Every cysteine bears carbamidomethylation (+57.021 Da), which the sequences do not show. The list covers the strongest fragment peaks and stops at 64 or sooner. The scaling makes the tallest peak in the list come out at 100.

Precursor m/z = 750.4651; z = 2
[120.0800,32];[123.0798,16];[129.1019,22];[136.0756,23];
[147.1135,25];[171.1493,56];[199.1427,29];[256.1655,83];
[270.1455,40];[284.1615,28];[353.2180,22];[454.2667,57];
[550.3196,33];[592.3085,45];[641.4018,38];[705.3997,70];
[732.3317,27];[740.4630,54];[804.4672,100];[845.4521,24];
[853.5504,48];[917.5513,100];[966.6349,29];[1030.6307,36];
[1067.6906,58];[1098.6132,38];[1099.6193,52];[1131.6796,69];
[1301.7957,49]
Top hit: VVGITLLVIGAM(+15.99)GIK, probability 0.99
Elemental formula: C69H126N16O18S
Calculated monoisotopic mass: 1498.9157 Da
Backbone bonds with an ion: 9 of 14
Neutral mass: 1498.916 Da
Residues the ladder does not order: G10-I14
Peaks accounted for: 804.4672 y8, 917.5513 y9, 256.1655 b3, 705.3997 y7, 1131.6796 y11, 1067.6906 y11-CH4SO, 171.1493 a2, 740.4630 y8-CH4SO, 1301.7957 y13, 853.5504 y9-CH4SO, 592.3085 y6, 641.4018 y7-CH4SO, 1030.6307 y10, 199.1427 b2, 966.6349 y10-CH4SO, 147.1135 y1, 129.1019 y1-H2O

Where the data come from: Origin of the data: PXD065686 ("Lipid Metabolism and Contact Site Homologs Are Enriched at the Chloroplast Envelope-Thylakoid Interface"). Sample: Lathyrus oleraceus. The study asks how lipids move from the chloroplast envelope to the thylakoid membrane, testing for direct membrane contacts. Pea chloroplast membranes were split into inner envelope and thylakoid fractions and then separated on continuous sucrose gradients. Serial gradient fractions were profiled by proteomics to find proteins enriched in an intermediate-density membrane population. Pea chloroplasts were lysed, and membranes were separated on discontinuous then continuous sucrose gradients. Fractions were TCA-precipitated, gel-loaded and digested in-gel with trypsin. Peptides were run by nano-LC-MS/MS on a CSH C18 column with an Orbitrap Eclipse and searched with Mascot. Sample details: material: chloroplast membrane fraction; extract: sucrose gradient membrane fraction, in-gel tryptic digest. Cleaved with trypsin. Note that the instrument was Orbitrap Eclipse.